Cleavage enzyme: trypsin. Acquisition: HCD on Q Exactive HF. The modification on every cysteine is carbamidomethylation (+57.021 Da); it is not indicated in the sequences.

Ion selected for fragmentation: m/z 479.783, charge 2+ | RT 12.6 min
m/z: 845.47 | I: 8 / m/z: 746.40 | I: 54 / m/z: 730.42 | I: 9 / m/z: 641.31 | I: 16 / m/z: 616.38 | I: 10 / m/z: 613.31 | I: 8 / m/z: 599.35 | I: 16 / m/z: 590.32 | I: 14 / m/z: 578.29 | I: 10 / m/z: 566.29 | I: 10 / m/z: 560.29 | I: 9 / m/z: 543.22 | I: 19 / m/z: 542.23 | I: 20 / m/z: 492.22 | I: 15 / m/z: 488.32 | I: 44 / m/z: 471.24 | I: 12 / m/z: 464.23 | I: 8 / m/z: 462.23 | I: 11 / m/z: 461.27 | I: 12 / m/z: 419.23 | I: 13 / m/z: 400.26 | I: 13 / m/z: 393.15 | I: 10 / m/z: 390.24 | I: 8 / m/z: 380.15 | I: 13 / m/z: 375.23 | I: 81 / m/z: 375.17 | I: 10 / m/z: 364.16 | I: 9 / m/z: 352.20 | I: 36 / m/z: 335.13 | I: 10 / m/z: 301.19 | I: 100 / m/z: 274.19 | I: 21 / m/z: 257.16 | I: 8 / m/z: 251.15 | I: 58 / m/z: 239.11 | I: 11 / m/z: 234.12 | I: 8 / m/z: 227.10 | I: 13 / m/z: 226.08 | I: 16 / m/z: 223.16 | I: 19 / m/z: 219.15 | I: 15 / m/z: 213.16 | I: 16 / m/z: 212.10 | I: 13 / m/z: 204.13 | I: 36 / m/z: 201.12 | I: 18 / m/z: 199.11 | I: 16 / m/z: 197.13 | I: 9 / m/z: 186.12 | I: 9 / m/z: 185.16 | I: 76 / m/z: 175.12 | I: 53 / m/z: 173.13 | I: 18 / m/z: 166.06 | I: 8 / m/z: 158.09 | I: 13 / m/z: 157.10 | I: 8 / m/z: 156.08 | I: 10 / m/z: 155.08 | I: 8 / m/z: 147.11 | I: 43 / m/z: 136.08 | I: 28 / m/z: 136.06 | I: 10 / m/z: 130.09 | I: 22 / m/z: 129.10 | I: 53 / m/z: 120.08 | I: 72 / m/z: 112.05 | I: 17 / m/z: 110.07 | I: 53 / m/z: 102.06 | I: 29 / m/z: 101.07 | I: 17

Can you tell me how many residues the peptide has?
It has 10 residues.

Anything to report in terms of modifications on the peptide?
No, there is none to report.

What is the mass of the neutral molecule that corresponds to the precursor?
A neutral mass of 957.551 Da follows from (m/z − 1.00728) × 2.

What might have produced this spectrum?
* LVGVEAGSVK 99%

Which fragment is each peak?
102.06 immonium E
129.10 y1-H2O
130.09 y1-NH3
147.11 y1
185.16 a2
213.16 b2
390.24 y4
461.27 y5
590.32 y6
746.40 y8
845.47 y9

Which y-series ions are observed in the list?
y1, y4, y5, y6, y8 and y9.

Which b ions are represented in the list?
b2.

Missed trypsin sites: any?
None.

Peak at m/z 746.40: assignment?
The peak at m/z 746.40 comes from y8, that is, the last 8 residues (GVEAGSVK), charge 1+.